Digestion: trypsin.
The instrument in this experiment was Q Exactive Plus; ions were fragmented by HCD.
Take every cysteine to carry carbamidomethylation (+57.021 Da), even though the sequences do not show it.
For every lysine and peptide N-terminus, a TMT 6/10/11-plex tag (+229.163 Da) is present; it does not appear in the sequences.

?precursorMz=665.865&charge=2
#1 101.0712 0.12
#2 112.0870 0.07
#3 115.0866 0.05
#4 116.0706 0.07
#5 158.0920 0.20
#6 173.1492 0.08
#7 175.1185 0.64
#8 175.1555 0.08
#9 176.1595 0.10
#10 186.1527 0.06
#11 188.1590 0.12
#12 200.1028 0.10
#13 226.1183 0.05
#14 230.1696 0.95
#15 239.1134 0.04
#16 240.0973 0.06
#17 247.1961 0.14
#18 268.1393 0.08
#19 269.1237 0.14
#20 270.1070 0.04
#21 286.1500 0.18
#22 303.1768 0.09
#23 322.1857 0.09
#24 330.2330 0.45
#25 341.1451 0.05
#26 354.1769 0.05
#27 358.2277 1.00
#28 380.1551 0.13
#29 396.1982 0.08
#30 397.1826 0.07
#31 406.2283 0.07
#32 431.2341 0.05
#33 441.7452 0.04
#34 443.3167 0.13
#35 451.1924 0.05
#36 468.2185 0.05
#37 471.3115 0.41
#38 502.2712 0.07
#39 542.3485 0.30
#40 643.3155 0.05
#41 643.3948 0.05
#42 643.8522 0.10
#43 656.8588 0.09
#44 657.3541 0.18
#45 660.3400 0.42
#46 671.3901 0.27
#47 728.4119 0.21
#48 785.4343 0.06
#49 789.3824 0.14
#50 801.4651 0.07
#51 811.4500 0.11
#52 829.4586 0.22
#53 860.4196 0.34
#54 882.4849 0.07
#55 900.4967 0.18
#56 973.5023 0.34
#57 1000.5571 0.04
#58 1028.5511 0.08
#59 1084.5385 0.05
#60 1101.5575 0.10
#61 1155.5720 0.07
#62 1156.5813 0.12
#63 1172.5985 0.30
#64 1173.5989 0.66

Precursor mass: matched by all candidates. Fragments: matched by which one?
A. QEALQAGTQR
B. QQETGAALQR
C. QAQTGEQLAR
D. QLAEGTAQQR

Answer: D
Matched b and y ions: 7 for A, 5 for B, 3 for C and 16 for D.

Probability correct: 0.99
Peaks accounted for: 101.0712 is immonium Q, 112.0870 is immonium R-NH3, 158.0920 is y1-NH3, 175.1185 is y1, 200.1028 is int AQ, 230.1696 is cleaved tag, 286.1500 is y2-NH3, 303.1768 is y2, 330.2330 is a1, 358.2277 is b1, 431.2341 is y3, 443.3167 is a2, 471.3115 is b2, 502.2712 is y4, 542.3485 is b3, 643.3155 is y6-NH3, 643.3948 is a4, 656.8588 is p-H2O++, 657.3541 is p-NH3++, 660.3400 is y6, 671.3901 is b4, 728.4119 is b5, 789.3824 is y7, 801.4651 is a6, 811.4500 is b6-H2O, 829.4586 is b6, 860.4196 is y8, 882.4849 is b7-H2O, 900.4967 is b7, 973.5023 is y9, 1000.5571 is a8, 1028.5511 is b8